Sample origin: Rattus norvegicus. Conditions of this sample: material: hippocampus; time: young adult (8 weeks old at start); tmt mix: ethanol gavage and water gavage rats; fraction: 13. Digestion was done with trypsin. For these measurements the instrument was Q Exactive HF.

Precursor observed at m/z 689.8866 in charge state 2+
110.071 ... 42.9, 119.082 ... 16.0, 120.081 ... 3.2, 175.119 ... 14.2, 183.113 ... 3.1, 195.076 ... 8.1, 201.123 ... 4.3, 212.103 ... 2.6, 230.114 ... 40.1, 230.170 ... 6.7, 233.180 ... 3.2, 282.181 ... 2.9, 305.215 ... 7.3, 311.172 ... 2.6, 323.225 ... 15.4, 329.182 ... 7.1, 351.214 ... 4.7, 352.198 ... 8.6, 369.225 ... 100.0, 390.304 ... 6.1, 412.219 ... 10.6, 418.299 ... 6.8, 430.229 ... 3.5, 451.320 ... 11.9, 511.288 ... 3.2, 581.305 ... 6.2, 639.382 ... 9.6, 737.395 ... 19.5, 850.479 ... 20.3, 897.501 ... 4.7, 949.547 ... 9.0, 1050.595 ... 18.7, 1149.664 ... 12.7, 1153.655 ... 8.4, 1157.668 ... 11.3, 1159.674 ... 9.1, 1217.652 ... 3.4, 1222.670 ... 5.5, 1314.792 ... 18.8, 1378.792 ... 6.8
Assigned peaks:
y1	175.119
y3	369.225
y5	581.305
y7	737.395
y8	850.479
y9	949.547
y10	1050.595
y11	1149.664
b2	230.114
b3	329.182
b4	430.229
y3-H2O	351.214
y3-NH3	352.198
b2-H2O	212.103
b3-H2O	311.172
b4-H2O	412.219
b5-H2O	511.288
internal-VT-H2O	183.113
internal-VT	201.123
Plausible peptides:
#1 TQVTVLGVPDPPR - 99%
Calculated mass: 1377.7616 Da | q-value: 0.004 | Order not shown by the fragments: T1-Q2, G7-V8, P9-D10